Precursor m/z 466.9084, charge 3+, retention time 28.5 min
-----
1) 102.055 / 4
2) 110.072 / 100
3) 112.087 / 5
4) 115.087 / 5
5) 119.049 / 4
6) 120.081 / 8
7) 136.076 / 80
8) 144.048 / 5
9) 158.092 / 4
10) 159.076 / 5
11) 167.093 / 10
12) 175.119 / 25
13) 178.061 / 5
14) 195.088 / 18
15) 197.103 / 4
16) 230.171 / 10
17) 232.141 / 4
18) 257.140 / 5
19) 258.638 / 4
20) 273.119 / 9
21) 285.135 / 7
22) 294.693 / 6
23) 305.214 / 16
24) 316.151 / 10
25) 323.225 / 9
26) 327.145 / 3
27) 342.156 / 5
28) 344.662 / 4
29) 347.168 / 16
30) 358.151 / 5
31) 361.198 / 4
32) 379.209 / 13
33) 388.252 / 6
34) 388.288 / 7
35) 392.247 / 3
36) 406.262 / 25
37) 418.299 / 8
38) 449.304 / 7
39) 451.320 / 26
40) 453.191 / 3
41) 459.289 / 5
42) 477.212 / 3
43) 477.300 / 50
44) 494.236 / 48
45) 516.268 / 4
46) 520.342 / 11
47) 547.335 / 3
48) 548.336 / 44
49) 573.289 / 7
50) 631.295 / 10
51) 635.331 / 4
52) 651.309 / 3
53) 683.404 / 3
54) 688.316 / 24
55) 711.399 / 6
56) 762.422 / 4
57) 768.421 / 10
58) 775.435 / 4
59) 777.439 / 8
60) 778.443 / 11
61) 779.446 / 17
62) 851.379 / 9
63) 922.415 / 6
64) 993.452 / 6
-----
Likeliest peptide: [+304.2071]-TAAYGHFGRD
Confidence: confident, 99%
Not ruled out: none found
Monoisotopic mass: 1397.7013 Da
Matched intensity: 71%
Bond coverage: 7 of 9
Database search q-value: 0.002
Measured neutral mass: 1397.703 Da
Specificity: one end was not made by the enzyme
Fragment annotation:
- imm H, 110.07
- imm R-NH3, 112.09
- imm F, 120.08
- imm Y, 136.08
- internal GH-CO, 167.09
- internal GH, 195.09
- internal HF-CO, 257.14
- y2-NH3, 273.12
- internal HF, 285.14
- tag ion, 305.21
- y5++, 316.15
- internal GHF, 342.16
- y6++, 344.66
- y3, 347.17
- internal YGH, 358.15
- internal FGR, 361.20
- b1, 406.26
- a2, 449.30
- b2-H2O, 459.29
- y4-NH3, 477.21
- b2, 477.30
- y4, 494.24
- a3, 520.34
- b3, 548.34
- y5, 631.30
- a4, 683.40
- y6, 688.32
- b4, 711.40
- b5, 768.42
- y7, 851.38
- y8, 922.42
- y9, 993.45

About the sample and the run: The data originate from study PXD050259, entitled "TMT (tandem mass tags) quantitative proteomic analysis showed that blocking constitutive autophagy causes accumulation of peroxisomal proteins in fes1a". Organism: Arabidopsis thaliana. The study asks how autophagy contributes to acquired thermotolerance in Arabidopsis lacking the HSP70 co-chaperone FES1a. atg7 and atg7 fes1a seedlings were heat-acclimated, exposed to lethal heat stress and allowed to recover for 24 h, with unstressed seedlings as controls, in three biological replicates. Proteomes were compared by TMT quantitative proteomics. Sample details: material: seedlings; medium: MS solid medium. Proteolytic enzyme: trypsin. The peptide ions were fragmented by HCD; the mass spectrometer was Q Exactive HF.